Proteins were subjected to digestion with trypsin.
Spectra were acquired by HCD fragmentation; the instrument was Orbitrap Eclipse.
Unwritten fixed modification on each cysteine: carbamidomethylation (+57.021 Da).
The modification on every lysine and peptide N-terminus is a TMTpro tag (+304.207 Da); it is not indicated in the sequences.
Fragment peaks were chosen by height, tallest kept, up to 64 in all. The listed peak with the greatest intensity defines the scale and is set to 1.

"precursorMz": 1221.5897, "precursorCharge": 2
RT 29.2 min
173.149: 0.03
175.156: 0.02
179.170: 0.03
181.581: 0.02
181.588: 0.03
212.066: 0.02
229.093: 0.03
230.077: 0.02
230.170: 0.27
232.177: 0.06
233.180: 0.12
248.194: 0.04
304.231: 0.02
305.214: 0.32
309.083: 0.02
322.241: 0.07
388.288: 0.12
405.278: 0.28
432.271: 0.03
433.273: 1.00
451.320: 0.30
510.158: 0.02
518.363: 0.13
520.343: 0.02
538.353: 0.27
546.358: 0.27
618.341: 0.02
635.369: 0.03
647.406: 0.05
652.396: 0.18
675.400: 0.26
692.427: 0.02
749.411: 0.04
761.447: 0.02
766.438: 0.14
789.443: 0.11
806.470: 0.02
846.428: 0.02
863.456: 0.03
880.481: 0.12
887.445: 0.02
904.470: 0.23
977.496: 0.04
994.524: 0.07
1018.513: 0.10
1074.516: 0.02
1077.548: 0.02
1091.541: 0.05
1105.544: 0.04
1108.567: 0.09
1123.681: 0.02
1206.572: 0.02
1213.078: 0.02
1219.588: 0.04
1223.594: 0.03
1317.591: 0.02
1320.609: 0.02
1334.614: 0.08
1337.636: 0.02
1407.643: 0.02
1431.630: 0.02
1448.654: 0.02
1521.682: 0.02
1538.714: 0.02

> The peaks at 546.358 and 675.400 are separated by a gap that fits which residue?
The distance between the peaks is 129.042, which fits the residue mass of glutamate (E), 129.043.

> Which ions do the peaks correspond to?
y1 at 451.320, y2 at 538.353, y3 at 652.396, y4 at 766.438, y5 at 880.481, y6 at 994.524, y7 at 1108.567, y8 at 1223.594, y9 at 1337.636, y11 at 1538.714, b1 at 433.273, b2 at 546.358, b3 at 675.400, b4 at 789.443, b5 at 904.470, b6 at 1018.513, b7 at 1105.544, b8 at 1219.588, b9 at 1334.614, b10 at 1448.654, y2-18 at 520.343, y3-17 at 635.369, y4-17 at 749.411, y5-17 at 863.456, y6-17 at 977.496, y7-17 at 1091.541, y8-17 at 1206.572, y9-17 at 1320.609, y10-17 at 1407.643, y11-17 at 1521.682, b5-17 at 887.445, b9-17 at 1317.591, b10-17 at 1431.630, a1 at 405.278, a2 at 518.363, a3 at 647.406, a4 at 761.447, a7 at 1077.548, p-17(2+) at 1213.078, int(NN) at 229.093, int(ND) at 230.077, tag ion at 305.214

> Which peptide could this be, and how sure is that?
QIENDNSNDNNNNNSK
Estimated probability: 0.99

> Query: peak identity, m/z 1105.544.
m/z 1105.544 is b7: the first 7 residues (QIENDNS), charge 1+.